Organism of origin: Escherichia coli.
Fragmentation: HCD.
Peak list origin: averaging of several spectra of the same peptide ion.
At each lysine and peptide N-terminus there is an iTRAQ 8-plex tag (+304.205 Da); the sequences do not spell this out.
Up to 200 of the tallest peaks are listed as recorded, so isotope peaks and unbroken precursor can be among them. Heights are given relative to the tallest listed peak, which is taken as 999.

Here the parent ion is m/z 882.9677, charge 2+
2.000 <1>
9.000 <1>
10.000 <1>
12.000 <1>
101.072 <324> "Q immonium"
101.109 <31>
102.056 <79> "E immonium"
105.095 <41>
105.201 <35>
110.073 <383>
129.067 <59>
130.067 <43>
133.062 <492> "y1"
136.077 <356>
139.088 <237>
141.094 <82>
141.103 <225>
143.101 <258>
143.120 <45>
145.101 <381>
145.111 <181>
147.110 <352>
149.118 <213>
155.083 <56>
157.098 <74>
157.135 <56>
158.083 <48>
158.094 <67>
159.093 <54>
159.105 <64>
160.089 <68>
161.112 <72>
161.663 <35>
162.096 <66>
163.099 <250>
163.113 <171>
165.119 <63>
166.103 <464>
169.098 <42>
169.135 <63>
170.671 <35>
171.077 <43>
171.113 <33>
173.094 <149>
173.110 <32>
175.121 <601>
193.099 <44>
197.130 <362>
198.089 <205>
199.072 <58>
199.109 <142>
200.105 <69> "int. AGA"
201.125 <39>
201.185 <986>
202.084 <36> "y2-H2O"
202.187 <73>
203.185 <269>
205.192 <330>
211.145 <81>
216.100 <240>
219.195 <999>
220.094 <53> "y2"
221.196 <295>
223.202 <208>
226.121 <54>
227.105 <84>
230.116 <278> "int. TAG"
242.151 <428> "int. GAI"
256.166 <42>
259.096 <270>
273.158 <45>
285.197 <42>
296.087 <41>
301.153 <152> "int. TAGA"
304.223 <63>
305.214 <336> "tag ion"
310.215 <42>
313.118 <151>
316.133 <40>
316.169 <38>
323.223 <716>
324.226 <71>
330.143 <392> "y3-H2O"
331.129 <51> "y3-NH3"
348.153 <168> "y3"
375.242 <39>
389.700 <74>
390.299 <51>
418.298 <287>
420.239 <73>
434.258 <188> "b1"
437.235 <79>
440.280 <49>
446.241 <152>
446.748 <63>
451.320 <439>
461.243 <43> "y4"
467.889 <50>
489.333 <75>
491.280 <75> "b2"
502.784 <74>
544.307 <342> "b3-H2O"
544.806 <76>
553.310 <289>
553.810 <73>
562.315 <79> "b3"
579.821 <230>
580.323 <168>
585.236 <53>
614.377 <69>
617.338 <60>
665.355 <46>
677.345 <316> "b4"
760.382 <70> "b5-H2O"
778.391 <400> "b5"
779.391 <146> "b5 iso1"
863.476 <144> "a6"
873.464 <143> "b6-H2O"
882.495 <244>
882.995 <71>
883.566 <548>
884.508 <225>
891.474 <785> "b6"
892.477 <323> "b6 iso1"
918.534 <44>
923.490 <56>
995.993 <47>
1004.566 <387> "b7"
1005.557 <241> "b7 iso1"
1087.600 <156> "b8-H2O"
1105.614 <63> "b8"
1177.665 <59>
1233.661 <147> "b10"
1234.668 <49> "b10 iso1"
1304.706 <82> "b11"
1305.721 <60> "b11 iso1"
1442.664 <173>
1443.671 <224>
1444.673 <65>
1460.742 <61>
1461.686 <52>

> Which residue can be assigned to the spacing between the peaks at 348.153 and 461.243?
The match is leucine or isoleucine (L/I): gap 113.090, residue mass 113.084.

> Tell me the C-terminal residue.
Asparagine, written N.

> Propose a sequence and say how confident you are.
EGADTLITAGAIQSN
Estimated confidence: near certain, 99%

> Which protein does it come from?
D-cysteine desulfhydrase (dcyD, P76316), residues 65 to 79.